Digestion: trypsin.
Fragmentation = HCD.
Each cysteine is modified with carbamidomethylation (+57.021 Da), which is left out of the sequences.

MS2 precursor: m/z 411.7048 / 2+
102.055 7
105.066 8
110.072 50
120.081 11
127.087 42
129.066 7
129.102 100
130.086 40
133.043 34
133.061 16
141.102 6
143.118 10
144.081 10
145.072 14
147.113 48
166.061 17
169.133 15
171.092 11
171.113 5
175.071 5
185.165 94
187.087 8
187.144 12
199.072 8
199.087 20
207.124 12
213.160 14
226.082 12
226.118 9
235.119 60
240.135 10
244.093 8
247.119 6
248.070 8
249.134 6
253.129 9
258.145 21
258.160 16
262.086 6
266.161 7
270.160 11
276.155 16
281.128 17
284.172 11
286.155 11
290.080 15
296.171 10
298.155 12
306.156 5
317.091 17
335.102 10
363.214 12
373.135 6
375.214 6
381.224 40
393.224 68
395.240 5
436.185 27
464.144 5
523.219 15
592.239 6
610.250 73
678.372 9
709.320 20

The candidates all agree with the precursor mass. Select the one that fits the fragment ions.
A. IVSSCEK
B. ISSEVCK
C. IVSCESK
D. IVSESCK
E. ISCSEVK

Candidate A.

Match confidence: firm, 99%
Fragment matches: 147.113 y1, 276.155 y2, 436.185 y3, 523.219 y4, 610.250 y5, 709.320 y6, 213.160 b2, 129.102 y1-H2O, 130.086 y1-NH3, 258.145 y2-H2O, 592.239 y5-H2O, 185.165 a2, 317.091 internal SSC-H2O, 335.102 internal SSC, 464.144 internal SSCE, 102.055 imm E, 133.043 imm C(cam)